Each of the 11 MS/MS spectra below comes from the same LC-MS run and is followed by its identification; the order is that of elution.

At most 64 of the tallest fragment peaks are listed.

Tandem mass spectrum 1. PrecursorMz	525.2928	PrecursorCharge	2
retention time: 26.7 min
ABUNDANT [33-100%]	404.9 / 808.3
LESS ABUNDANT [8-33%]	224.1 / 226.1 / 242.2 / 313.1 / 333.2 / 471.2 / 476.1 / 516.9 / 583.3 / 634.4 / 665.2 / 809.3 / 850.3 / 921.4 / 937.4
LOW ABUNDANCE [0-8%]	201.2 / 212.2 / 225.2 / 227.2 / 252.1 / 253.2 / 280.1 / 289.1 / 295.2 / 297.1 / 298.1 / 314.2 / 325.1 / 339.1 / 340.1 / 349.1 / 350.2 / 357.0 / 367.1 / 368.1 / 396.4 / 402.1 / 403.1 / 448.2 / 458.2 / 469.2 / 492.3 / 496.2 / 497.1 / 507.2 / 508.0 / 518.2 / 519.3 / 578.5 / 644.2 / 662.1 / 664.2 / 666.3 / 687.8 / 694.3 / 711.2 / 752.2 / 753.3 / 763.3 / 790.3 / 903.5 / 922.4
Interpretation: KLPQSYWK
Probability correct: 0.99
Other contenders: none
Precursor mass error: +0.5 ppm; Bonds covered: 6 of 7; Protein match: Putative cysteine ligase BshC (bshC, P55342)
Peak assignments: {"333.2": "y2", "496.2": "y3", "583.3": "y4", "711.2": "y5", "808.3": "y6", "404.9": "y6++", "921.4": "y7", "242.2": "b2", "339.1": "b3", "694.3": "y5-NH3", "790.3": "y6-H2O", "224.1": "b2-H2O", "809.3": "y6 13C", "922.4": "y7 13C"}

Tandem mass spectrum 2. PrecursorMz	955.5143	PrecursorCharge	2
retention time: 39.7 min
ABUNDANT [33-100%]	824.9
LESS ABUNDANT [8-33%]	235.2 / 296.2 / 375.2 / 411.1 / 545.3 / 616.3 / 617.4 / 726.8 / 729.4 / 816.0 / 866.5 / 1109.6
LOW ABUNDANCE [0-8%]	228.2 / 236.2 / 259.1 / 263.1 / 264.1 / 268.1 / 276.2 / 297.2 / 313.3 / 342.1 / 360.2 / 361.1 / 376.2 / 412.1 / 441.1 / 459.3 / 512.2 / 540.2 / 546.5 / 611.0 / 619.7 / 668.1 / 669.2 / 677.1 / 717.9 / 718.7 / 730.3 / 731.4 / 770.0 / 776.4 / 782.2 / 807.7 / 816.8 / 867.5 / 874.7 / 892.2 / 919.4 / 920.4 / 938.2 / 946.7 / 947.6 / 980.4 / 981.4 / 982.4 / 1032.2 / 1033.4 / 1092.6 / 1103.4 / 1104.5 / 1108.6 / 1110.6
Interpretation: YVPVVDEQNHLAGIVTR
Probability correct: 0.99
Other contenders: none
Precursor mass error: +4.3 ppm; Bonds covered: 11 of 16; Protein match: Glycine betaine/carnitine/choline transport ATP-binding protein OpuCA (opuCA, O34992)
Peak assignments: {"276.2": "y2", "375.2": "y3", "545.3": "y5", "616.3": "y6", "729.4": "y7", "866.5": "y8", "980.4": "y9", "1108.6": "y10", "726.8": "y13++", "824.9": "y15++", "263.1": "b2", "360.2": "b3", "459.3": "b4", "259.1": "y2-NH3", "342.1": "b3-H2O", "441.1": "b4-H2O", "235.2": "a2", "376.2": "y3 13C", "730.3": "y7 13C"}

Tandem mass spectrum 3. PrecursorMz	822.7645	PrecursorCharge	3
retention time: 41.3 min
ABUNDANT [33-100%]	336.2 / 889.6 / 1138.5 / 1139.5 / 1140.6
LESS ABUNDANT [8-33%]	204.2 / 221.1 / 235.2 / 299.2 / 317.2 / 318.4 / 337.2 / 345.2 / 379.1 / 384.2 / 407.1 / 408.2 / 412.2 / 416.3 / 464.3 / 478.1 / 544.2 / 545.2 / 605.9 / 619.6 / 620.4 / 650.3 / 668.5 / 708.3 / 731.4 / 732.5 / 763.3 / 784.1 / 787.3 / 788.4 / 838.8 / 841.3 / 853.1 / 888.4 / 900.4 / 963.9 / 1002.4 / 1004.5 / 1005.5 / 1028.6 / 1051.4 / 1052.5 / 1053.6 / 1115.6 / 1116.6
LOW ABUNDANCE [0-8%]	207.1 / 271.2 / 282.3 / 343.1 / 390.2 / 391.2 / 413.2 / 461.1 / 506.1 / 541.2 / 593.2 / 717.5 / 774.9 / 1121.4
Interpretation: KGLIEGENYPHLSQHIGEFLGK
Probability correct: 0.99
Other contenders: none
Precursor mass error: +0.6 ppm; Bonds covered: 14 of 21; Protein match: Methylthioribose kinase (mtnK, O31663)
Peak assignments: {"204.2": "y2", "317.2": "y3", "464.3": "y4", "593.2": "y5", "650.3": "y6", "763.3": "y7", "900.4": "y8", "1028.6": "y9", "1115.6": "y10", "299.2": "b3", "412.2": "b4", "207.1": "b4++", "541.2": "b5", "841.3": "b8", "1004.5": "b9", "784.1": "b14++", "1002.4": "b18++", "605.9": "y11-H2O++", "282.3": "b3-NH3", "774.9": "b14-H2O++", "384.2": "a4", "1116.6": "y10 13C"}

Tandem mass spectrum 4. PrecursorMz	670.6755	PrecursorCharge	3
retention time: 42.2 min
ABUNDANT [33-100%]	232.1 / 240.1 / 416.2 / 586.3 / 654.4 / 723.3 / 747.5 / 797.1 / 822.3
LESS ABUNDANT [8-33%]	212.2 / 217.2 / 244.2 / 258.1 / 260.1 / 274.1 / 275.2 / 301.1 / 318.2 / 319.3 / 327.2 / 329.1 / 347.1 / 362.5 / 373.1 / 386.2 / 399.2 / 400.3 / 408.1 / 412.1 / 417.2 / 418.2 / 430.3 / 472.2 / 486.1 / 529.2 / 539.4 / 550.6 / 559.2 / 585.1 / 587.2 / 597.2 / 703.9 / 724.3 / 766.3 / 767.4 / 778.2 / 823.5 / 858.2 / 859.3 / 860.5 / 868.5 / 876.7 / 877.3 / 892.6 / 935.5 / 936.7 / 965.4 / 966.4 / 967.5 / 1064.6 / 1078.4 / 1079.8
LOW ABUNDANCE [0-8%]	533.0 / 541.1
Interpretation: GSIC[Carbamidomethyl]VSVNEELVHGIPGSR
Probability correct: 0.99
Other contenders: none
Precursor mass error: +2.3 ppm; Bonds covered: 12 of 18; Protein match: Methionine aminopeptidase 1 (map, P19994)
Peak assignments: {"416.2": "y4", "529.2": "y5", "586.3": "y6", "723.3": "y7", "822.3": "y8", "935.5": "y9", "1064.6": "y10", "533.0": "y10++", "597.2": "y11++", "654.4": "y12++", "747.5": "y14++", "797.1": "y15++", "258.1": "b3", "301.1": "y3-H2O", "399.2": "y4-NH3", "240.1": "b3-H2O", "703.9": "y13++ or b13-H2O++", "417.2": "y4 13C", "587.2": "y6 13C", "724.3": "y7 13C"}

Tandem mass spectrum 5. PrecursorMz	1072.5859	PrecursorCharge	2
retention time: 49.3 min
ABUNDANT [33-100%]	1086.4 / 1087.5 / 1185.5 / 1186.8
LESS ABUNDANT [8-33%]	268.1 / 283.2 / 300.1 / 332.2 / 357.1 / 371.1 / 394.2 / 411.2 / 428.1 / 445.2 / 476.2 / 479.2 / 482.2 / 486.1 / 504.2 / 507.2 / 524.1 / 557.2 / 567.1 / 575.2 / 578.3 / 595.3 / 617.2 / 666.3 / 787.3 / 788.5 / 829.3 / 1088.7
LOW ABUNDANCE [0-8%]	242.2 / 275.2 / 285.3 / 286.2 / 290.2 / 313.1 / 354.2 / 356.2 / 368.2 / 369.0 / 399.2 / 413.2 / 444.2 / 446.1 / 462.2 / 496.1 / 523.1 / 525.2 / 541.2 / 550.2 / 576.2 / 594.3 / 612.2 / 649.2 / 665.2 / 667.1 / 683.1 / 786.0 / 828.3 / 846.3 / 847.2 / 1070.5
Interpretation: LTAAFAKPGDVLTLEGDLGAGK
Probability correct: 0.90
Other contenders: none
Precursor mass error: +2.2 ppm; Bonds covered: 7 of 21; Protein match: tRNA threonylcarbamoyladenosine biosynthesis protein TsaE (tsaE, O05515)
Peak assignments: {"275.2": "y3", "332.2": "y4", "445.2": "y5", "617.2": "y7", "357.1": "b4", "504.2": "b5", "575.2": "b6", "428.1": "y5-NH3", "268.1": "b3-H2O", "486.1": "b5-H2O", "557.2": "b6-H2O", "476.2": "a5", "829.3": "a9", "446.1": "y5 13C"}

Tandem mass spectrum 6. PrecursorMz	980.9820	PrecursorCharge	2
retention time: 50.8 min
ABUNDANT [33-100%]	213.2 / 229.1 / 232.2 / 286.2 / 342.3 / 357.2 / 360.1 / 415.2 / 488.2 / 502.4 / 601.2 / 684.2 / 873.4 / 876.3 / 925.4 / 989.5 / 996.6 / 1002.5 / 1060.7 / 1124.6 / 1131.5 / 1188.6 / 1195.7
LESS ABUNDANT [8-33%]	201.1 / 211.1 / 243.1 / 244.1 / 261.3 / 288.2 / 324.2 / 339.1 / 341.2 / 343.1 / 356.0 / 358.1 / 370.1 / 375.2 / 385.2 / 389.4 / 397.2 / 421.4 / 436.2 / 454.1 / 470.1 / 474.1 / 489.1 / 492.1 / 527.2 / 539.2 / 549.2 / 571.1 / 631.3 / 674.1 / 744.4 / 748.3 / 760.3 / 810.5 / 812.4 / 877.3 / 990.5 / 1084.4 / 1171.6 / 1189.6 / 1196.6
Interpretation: VEGVEGMAQALQM[Oxidation]IQQGR
Probability correct: 0.99
Other contenders: none
Precursor mass error: -0.6 ppm; Bonds covered: 13 of 17; Protein match: L-cystine-binding protein TcyA (tcyA, P42199)
Peak assignments: {"232.2": "y2", "360.1": "y3", "488.2": "y4", "601.2": "y5", "748.3": "y6", "876.3": "y7", "989.5": "y8", "1060.7": "y9", "1188.6": "y10", "229.1": "b2", "286.2": "b3", "385.2": "b4", "571.1": "b6", "1171.6": "y10-NH3", "211.1": "b2-H2O", "684.2": "b7-H2O", "201.1": "a2", "357.2": "a4", "489.1": "y4 13C", "877.3": "y7 13C", "990.5": "y8 13C", "1189.6": "y10 13C"}

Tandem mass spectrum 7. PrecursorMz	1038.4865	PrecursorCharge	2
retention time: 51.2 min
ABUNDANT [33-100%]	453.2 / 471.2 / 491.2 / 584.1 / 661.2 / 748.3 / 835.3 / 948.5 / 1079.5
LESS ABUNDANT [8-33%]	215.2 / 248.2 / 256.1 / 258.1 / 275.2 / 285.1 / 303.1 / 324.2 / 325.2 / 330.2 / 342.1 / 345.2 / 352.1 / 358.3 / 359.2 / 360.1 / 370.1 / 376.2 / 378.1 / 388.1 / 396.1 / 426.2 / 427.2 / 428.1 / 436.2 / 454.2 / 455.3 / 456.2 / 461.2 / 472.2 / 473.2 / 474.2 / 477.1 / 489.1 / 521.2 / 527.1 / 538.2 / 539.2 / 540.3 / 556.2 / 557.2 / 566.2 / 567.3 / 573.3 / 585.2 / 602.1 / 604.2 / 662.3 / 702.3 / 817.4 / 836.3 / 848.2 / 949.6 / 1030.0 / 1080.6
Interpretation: EGSNTIYTMMISSGLDQTK
Probability correct: 0.99
Other contenders: none
Precursor mass error: +1.6 ppm; Bonds covered: 12 of 18; Protein match: Putative L,D-transpeptidase YciB (yciB, C0SP99)
Peak assignments: {"248.2": "y2", "376.2": "y3", "491.2": "y4", "604.2": "y5", "661.2": "y6", "748.3": "y7", "835.3": "y8", "948.5": "y9", "1079.5": "y10", "388.1": "b4", "489.1": "b5", "602.1": "b6", "359.2": "y3-NH3", "474.2": "y4-NH3", "256.1": "b3-H2O", "370.1": "b4-H2O", "471.2": "b5-H2O", "584.1": "b6-H2O", "848.2": "b8-H2O", "461.2": "a5", "662.3": "y6 13C", "836.3": "y8 13C", "949.6": "y9 13C", "1080.6": "y10 13C"}

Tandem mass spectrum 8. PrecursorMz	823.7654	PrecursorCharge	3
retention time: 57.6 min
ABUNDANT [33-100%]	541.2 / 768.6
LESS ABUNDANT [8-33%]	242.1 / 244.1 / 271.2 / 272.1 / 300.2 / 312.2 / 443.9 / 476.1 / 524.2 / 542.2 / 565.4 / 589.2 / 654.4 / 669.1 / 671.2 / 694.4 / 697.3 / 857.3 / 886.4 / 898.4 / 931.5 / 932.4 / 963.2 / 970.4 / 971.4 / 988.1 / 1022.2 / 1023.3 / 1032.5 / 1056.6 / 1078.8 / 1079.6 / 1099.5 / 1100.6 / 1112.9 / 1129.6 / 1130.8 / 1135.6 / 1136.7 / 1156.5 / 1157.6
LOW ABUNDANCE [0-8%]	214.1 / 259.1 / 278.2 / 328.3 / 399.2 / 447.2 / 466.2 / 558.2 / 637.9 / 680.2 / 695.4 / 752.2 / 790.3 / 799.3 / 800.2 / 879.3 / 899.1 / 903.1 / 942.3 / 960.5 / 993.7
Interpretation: LWFLHC[Carbamidomethyl]LEGPSPTYNIPVAVR
Probability correct: 0.99
Other contenders: none
Precursor mass error: +2.8 ppm; Bonds covered: 13 of 20; Protein match: Dimodular nonribosomal peptide synthase (dhbF, P45745)
Peak assignments: {"541.2": "y5", "271.2": "y5++", "654.4": "y6", "768.6": "y7", "931.5": "y8", "466.2": "y8++", "1032.5": "y9", "1129.6": "y10", "565.4": "y10++", "300.2": "b2", "447.2": "b3", "697.3": "b5", "857.3": "b6", "970.4": "b7", "1099.5": "b8", "1156.5": "b9", "671.2": "b11++", "524.2": "y5-NH3", "272.1": "a2", "932.4": "y8 13C", "971.4": "b7 13C", "1100.6": "b8 13C", "1130.8": "y10 13C", "1157.6": "b9 13C"}

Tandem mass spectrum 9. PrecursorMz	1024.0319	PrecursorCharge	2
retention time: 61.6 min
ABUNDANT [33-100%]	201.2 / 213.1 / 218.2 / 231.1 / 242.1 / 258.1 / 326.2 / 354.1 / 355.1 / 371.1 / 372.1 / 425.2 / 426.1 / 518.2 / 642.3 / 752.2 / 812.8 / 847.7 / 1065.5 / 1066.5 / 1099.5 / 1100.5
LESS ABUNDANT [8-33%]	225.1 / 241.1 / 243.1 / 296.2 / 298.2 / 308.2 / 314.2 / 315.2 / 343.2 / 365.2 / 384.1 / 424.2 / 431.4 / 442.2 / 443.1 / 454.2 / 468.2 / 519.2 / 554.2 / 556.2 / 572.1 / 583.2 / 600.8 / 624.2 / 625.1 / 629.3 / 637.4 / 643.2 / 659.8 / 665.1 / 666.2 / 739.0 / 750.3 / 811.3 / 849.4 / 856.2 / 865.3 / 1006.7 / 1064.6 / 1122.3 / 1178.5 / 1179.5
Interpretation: [Gln->pyro-Glu]-QIEAFGTTPDELRQLFAK
Probability correct: 0.90
Other contenders: none
Precursor mass error: +3.4 ppm; Bonds covered: 7 of 17; Protein match: Uncharacterized protein YxjG (yxjG, P42318)
Peak assignments: {"218.2": "y2", "365.2": "y3", "847.7": "y15++", "225.1": "b2", "354.1": "b3", "425.2": "b4", "572.1": "b5", "629.3": "b6", "554.2": "b5-H2O", "326.2": "a3"}

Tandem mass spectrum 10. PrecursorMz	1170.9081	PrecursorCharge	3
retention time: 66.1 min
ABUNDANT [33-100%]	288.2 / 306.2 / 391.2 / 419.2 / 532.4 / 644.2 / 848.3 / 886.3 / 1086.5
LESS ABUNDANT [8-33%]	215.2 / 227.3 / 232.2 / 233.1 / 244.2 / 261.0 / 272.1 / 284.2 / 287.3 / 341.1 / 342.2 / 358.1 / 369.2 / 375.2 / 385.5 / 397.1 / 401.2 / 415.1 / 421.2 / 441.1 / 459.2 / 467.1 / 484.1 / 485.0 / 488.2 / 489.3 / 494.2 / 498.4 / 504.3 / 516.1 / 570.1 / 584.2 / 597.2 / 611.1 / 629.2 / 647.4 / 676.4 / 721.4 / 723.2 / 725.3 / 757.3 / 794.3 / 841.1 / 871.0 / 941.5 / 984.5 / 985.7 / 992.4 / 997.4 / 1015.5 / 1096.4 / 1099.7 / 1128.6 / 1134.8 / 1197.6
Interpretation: TLGPEMWEALDGNIHTFVAGAGSGGTFAGTASFLK
Probability correct: 0.90
Other contenders: none
Precursor mass error: +2.8 ppm; Bonds covered: 11 of 34; Protein match: O-acetylserine dependent cystathionine beta-synthase (mccA, O05393)
Peak assignments: {"494.2": "y4", "723.2": "y7", "794.3": "y8", "941.5": "y9", "992.4": "y21++", "215.2": "b2", "272.1": "b3", "369.2": "b4", "629.2": "b6", "1015.5": "b9", "1128.6": "b10", "1197.6": "b24-H2O++", "341.1": "a4", "997.4": "b9-H2O or b18-H2O++", "1099.7": "y33+++ or y11", "1134.8": "y24++ or b22++"}

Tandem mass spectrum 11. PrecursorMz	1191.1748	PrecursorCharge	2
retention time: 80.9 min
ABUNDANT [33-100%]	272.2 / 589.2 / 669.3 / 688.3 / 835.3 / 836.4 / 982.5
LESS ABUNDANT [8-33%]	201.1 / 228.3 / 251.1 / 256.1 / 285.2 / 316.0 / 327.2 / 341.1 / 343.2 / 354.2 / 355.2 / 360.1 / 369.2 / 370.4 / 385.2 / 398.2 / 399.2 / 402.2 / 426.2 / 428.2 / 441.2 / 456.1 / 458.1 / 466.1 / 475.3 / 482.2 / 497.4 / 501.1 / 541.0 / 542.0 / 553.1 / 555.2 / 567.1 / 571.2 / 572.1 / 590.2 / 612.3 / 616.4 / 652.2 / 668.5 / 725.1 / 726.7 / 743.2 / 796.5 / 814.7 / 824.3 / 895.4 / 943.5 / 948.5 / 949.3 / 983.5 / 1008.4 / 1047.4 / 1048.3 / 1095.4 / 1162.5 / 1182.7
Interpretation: GVQLVLDAVLDYLPAPTDVAAIK
Probability correct: 0.99
Other contenders: none
Precursor mass error: +4.1 ppm; Bonds covered: 9 of 22; Protein match: Elongation factor G (fusA, P80868)
Peak assignments: {"402.2": "y4", "616.4": "y6", "814.7": "y8", "982.5": "y10", "285.2": "b3", "398.2": "b4", "497.4": "b5", "796.5": "b8", "895.4": "b9", "983.5": "y10 13C"}

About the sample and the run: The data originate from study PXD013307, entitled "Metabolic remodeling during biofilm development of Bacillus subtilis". Sample organism: Bacillus subtilis subsp. subtilis NCIB 3610 = ATCC 6051 = DSM 10. Time-resolved study of metabolic remodeling during pellicle biofilm development in Bacillus subtilis, combining metabolomics, transcriptomics and proteomics. Biofilm cells were sampled at time points from 8 to 32 hours of growth; these runs are proteomic analyses of late biofilm time points. Conditions of this sample: strain: NCIB 3610; material: pellicle biofilm cells; time: 28 h. Digested with trypsin. Peptides were fragmented with HCD. Expect fragment mass errors of up to 0.5 m/z.